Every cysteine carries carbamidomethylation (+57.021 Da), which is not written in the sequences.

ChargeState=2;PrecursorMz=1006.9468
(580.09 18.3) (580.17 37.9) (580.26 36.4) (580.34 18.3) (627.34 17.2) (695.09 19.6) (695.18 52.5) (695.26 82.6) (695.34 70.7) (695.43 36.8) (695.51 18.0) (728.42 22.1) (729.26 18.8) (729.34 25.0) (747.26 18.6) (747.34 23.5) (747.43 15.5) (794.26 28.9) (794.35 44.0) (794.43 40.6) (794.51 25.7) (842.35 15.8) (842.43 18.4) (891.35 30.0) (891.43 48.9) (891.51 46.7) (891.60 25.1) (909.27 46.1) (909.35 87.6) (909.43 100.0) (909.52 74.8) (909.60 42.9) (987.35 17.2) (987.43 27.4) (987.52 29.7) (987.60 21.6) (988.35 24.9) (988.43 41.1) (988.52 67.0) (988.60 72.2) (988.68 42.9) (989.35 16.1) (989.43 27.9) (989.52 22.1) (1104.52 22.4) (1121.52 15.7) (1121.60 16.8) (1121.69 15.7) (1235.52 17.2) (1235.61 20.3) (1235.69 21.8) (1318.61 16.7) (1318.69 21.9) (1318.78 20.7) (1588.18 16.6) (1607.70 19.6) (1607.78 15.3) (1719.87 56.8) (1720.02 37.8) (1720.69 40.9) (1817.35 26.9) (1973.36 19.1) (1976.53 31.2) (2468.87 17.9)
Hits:
- EYLGGEENIVDVDSCASR (confidence 99%)
Modifications: only the fixed ones | Error: -0.1 ppm | Intensity explained: 22% | Bonds covered: 8 of 17 | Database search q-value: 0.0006
Annotation:
m/z 580.17: y5
m/z 695.26: y6
m/z 794.35: y7
m/z 909.43: y8
m/z 1121.60: y10
m/z 1235.69: y11
m/z 747.34: y13^2+
m/z 1607.70: y15
m/z 1104.52: b10
m/z 1318.69: b12
m/z 987.52: b9-H2O
m/z 988.43: b9-NH3

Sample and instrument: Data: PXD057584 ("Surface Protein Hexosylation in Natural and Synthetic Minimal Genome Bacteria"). The study covers Mycoplasmoides genitalium G37 and Mycoplasma mycoides subsp. capri str. GM12. Recorded for this sample: strain: JCVI-Syn3A; material: membrane-enriched cell fraction; genotype: synthetic minimal genome; medium: SP4 medium with 3 mg/mL maltose; time: stationary phase; extract: trypsin/Lys-C digest, C18 cleanup. Enzyme: trypsin. Tandem mass spectra were obtained on LTQ Orbitrap Velos Pro. The fragment scans are low resolution (about ±0.5 m/z).